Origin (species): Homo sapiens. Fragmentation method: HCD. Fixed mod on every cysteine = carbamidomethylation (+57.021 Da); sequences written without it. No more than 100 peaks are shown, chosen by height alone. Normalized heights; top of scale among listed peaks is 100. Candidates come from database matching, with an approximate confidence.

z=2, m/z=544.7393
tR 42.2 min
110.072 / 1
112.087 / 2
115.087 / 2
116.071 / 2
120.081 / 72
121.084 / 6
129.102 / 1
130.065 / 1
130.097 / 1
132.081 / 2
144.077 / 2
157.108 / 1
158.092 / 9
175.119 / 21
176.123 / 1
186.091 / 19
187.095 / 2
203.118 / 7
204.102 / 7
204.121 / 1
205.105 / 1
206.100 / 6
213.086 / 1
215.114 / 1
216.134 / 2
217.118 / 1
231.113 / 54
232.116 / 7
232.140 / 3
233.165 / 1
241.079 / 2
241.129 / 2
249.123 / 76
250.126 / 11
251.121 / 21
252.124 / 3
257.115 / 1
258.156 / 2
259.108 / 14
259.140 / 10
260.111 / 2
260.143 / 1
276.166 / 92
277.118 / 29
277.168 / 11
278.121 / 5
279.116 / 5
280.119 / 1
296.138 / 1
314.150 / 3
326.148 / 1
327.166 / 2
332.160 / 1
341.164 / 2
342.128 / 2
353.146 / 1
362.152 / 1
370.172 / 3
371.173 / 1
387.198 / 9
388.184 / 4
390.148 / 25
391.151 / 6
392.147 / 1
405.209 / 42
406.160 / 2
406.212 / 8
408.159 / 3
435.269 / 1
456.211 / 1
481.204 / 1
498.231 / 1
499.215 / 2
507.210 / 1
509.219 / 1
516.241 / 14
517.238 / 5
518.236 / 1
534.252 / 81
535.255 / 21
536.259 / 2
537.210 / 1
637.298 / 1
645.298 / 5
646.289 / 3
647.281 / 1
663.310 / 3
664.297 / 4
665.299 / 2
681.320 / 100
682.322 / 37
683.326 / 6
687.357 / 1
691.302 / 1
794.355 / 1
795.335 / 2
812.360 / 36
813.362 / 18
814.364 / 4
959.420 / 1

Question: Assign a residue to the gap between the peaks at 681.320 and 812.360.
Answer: The gap amounts to 131.040; the matching residue is methionine (M) at residue mass 131.040.

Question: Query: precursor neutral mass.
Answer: Evaluating 2 × (m/z − 1.00728) gives 1087.464 Da.

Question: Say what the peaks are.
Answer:
681.320	y5
276.166	y2
534.252	y4
249.123	a2
120.081	imm F
405.209	y3
682.322	y5 M+1
812.360	y6
277.118	b2
390.148	b3-H2O
251.121	internal FM-CO
175.119	y1
535.255	y4 M+1
813.362	y6 M+1
516.241	y4-H2O
259.108	b2-H2O
250.126	a2 M+1
277.168	y2 M+1
259.140	y2-NH3
387.198	y3-H2O
158.092	y1-NH3
406.212	y3 M+1
391.151	b3-H2O M+1
683.326	y5 M+2
121.084	imm F M+1
279.116	internal FM
278.121	b2 M+1
814.364	y6 M+2
664.297	y5-NH3
388.184	y3-NH3
408.159	b3
252.124	internal FM-CO M+1
663.310	y5-H2O
406.160	internal FEE
536.259	y4 M+2
258.156	y2-H2O
795.335	y6-NH3
112.087	imm R-NH3
665.299	y5-NH3 M+1
260.111	b2-H2O M+1
341.164	y5^2
959.420	y7
176.123	y1 M+1
794.355	y6-H2O
507.210	internal FEET
157.108	y1-H2O
280.119	internal FM M+1
332.160	y5-H2O^2
260.143	y2-NH3 M+1

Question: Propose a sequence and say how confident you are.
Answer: EFMFEETR (99%)